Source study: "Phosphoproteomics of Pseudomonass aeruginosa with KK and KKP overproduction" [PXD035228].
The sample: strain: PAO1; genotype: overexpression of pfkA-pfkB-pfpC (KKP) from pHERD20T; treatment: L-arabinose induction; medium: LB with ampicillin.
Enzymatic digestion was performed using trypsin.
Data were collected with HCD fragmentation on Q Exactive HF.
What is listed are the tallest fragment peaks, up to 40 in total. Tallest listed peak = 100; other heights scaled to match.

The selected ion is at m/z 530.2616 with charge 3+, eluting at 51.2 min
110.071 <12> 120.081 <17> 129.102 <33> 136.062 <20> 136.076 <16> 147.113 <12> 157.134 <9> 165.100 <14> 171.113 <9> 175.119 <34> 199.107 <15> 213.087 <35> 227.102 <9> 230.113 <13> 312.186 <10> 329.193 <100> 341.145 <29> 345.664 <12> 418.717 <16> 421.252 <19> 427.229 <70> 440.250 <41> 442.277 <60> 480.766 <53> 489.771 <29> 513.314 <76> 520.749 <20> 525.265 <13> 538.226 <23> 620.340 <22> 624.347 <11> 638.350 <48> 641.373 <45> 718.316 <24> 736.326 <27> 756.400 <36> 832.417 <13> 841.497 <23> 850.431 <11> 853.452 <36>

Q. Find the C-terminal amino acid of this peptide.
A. Arginine, written R.

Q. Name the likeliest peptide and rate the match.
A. KS[+79.9663]ELPTPDQALPGR (prob. 0.99)

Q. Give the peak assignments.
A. 165.100 is y3^2, 171.113 is internal PT-CO, 175.119 is y1, 199.107 is internal PT, 213.087 is internal PD, 329.193 is y3, 341.145 is internal PDQ, 418.717 is y8-NH3^2, 427.229 is y8^2, 440.250 is b4-H3PO4, 442.277 is y4, 513.314 is y5, 525.265 is b10-H3PO4^2, 538.226 is b4, 624.347 is y6-NH3, 638.350 is b6-H3PO4, 641.373 is y6, 718.316 is b6-H2O, 736.326 is b6, 756.400 is y7, 850.431 is b8-H3PO4, 853.452 is y8